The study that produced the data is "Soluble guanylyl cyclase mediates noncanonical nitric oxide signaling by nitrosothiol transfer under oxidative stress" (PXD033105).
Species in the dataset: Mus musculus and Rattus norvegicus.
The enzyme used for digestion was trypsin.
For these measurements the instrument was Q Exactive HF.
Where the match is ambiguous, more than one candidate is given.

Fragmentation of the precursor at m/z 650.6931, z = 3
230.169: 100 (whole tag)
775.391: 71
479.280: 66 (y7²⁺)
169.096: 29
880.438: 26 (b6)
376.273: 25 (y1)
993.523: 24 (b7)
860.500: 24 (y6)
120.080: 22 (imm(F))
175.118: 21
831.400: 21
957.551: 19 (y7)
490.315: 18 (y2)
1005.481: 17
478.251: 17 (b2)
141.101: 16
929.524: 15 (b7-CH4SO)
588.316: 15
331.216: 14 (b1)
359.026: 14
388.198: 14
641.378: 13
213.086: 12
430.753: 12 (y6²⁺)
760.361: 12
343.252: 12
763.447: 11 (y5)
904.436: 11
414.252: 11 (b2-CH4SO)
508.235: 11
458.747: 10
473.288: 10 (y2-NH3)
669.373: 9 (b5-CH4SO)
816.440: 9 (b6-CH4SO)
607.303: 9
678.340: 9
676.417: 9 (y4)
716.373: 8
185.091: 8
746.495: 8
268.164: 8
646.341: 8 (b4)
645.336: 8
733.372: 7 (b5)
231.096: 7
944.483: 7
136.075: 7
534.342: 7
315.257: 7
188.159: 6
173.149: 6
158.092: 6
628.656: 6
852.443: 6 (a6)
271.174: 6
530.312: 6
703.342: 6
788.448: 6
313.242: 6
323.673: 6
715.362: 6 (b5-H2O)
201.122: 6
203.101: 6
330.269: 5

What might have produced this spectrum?
- [+229.1629]-TM[+15.9949]PASFLPPSSVNK[+229.1629]	0.99

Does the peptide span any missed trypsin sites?
There are none.

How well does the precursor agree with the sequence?
Compared with the calculated m/z (650.6972), the error amounts to -6.3 ppm.

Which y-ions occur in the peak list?
y1, y2, y4, y5, y6 and y7.